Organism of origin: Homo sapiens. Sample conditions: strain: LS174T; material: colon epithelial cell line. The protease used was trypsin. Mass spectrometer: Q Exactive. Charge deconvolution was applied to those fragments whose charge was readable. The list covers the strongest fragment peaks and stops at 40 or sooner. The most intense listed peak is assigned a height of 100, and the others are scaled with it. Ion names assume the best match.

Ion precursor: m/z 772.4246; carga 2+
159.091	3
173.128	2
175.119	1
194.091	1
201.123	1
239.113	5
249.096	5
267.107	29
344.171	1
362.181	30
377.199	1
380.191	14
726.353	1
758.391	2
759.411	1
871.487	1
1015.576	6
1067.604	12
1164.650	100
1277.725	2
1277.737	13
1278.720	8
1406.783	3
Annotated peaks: y1 +R at 175.12; y6 at 758.39; y7 +L at 871.49; y9 +PV at 1067.60; y10 +P at 1164.65; y11 +L at 1277.74; y12 +E at 1406.78; b2 +HE at 267.11; b3 +L at 380.19; b2-H2O at 249.10; b3-H2O at 362.18; a2 at 239.11
Best candidate: HELPPVLHTTMLR [0.99]
Calculated mass: 1542.8341 Da; Precursor mass error: +0.4 ppm; Share of listed intensity explained: 88%; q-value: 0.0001; Source protein: Serine/threonine-protein kinase/endoribonuclease IRE2 (ERN2, Q76MJ5); Position in protein: 363-375; Organism: Homo sapiens; Measured neutral mass: 1542.835 Da; Peptide ends: one end was not made by the enzyme; Order taken from the database: P5-V6, H8-L12